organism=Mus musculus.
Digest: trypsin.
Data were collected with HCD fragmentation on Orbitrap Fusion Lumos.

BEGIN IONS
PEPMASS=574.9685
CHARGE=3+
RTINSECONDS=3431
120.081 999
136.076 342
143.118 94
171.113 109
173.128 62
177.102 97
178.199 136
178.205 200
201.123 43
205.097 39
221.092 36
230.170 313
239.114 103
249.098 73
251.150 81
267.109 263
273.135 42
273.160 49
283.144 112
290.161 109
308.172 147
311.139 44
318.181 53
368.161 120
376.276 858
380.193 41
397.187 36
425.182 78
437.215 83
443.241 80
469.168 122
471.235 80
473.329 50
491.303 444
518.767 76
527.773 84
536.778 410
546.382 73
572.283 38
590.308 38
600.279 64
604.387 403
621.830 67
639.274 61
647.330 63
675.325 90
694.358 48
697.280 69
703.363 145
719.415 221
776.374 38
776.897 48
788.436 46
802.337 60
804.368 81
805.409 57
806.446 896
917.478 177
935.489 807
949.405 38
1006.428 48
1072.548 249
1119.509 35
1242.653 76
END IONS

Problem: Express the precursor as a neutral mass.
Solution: Using (m/z − 1.00728) × 3, the mass is 1721.884 Da.

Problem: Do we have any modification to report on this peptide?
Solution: Yes, as follows: a TMT 6/10/11-plex tag on K13.

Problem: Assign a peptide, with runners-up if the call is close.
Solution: LGFYGLHESDLDK(+229.16)
P(correct): 99%

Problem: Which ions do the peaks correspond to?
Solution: F immonium (120.081); y5 (806.446); y1 (376.276); y6 (935.489); y2 (491.303); y7^2 (536.778); y3 (604.387); Y immonium (136.076); intact tag (230.170); int. HE (267.109); y7 (1072.548); y4 (719.415); y6-18 (917.478); int. GLH (308.172); y10^2 (703.363); int. HESD (469.168); int. GFY (368.161); int. FY-28 (283.144); b2 (171.113); int. HE-28 (239.114); int. GF-28 (177.102); a2 (143.118); y7-18^2 (527.773); int. GLHE (437.215); int. LH (251.150); int. YGLH (471.235); int. GFYG (425.182); y9 (1242.653); int. HE-18 (249.098); y9^2 (621.830); y12^2 (805.409); b3 (318.181); y10-18^2 (694.358); y11^2 (776.897); y5-18 (788.436); int. FY (311.139); int. LHE (380.193); int. GF (205.097); int. YG (221.092); b10 (1119.509)

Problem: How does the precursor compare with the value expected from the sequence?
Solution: Referenced to the computed m/z of 574.9682, the error is +0.5 ppm.